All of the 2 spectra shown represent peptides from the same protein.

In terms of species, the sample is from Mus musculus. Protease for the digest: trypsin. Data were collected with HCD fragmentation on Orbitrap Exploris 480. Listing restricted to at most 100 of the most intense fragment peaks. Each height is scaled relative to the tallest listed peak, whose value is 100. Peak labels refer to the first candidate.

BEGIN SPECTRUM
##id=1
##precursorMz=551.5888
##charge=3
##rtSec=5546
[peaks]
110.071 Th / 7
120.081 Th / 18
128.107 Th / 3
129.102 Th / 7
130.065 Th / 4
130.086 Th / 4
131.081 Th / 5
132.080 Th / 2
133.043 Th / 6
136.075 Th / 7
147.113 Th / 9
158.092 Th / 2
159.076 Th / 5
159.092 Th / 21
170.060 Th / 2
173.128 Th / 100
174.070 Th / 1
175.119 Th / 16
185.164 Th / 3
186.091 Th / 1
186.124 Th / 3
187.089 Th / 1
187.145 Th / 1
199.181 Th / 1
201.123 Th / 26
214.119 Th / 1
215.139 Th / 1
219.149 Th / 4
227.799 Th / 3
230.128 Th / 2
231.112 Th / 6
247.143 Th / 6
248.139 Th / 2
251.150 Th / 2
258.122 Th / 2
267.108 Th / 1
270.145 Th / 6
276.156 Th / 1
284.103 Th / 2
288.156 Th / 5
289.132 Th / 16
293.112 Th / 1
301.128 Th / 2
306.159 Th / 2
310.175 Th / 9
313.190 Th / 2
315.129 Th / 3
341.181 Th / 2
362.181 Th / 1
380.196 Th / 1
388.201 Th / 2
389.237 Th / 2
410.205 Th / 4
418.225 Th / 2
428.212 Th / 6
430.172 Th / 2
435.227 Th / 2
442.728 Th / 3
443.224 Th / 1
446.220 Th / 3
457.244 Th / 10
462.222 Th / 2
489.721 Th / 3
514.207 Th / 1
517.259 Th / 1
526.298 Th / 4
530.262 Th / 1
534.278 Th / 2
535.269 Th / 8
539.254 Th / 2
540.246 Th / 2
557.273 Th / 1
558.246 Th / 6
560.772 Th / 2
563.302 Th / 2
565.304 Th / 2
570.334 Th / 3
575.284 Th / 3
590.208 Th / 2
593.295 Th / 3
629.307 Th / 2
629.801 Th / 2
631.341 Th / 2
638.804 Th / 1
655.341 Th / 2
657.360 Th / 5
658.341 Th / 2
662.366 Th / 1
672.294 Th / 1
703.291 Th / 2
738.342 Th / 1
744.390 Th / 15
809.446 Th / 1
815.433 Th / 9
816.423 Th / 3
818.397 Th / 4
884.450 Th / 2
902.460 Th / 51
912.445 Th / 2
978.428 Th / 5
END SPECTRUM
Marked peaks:
mz,ion
147.113,y1
276.156,y2
389.237,y3
526.298,y4
655.341,y5
818.397,y6
978.428,y7
489.721,y7 2+
539.254,y8 2+
462.222,b3
129.102,y1-H2O
130.086,y1-NH3
258.122,b2-H2O
558.246,b4-H2O
248.139,a2
110.071,Imm-H
120.081,Imm-F
133.043,Imm-C(cam)
136.075,Imm-Y
159.092,Imm-W
Possible peptides:
  QFWNVC[+57.0215]YEHLEK	near certain
Likely also present: SLSASSLFYK/2 at m/z 551.79, with b2 201.123, b3 288.156, y2 310.175, y3 457.244, y5 657.360, y6 744.390, y7 815.433, y8 902.460

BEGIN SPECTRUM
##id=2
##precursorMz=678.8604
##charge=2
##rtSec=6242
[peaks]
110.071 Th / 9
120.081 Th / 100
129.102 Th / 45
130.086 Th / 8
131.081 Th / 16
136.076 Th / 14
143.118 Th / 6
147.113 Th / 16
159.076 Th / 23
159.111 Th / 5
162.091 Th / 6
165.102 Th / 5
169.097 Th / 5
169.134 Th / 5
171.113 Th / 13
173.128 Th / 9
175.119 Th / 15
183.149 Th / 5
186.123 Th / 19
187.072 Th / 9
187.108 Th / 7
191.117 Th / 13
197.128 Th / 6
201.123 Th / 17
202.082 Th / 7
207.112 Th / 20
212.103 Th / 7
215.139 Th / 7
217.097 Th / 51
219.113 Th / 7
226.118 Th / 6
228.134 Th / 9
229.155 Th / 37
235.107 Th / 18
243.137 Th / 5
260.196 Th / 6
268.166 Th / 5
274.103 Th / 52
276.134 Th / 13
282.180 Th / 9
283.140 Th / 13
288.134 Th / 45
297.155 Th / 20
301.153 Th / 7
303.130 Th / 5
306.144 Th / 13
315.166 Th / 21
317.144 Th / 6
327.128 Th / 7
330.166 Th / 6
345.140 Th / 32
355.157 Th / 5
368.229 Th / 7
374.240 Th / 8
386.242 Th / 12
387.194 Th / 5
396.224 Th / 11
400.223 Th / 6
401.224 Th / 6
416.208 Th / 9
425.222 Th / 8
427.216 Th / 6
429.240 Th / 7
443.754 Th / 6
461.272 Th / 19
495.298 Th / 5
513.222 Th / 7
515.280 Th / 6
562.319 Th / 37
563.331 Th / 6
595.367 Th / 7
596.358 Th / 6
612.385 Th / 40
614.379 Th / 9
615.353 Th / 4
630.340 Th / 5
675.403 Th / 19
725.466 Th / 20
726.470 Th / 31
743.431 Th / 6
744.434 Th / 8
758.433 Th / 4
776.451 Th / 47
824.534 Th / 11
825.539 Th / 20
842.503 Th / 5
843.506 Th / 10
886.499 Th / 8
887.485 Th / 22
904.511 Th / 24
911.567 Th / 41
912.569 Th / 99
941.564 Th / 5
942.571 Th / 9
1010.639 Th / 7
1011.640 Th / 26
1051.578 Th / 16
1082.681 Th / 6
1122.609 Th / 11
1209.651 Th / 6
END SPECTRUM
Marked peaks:
mz,ion
147.113,y1
260.196,y2
374.240,y3
461.272,y4
562.319,y5
675.403,y6
776.451,y7
904.511,y8
1051.578,y9
1122.609,y10
1209.651,y11
235.107,b2
306.144,b3
129.102,y1-H2O
130.086,y1-NH3
758.433,y7-H2O
886.499,y8-H2O
887.485,y8-NH3
443.754,y8-H2O 2+
217.097,b2-H2O
288.134,b3-H2O
207.112,a2
297.155,int(SNI-H2O)
303.130,int(TSN)
315.166,int(SNI)
120.081,Imm-F
Possible peptides:
  FSAFQTITSNIK	near certain
Likely also present: SADAVSVIPVLQR/2 at m/z 677.89, with b2 159.076, y1 175.119, b3 274.103, b4 345.140, y5 612.385, y6 725.466, y7 824.534, y8 911.567, y9 1010.639

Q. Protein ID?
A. Small subunit processome component 20 homolog (Utp20, Q5XG71).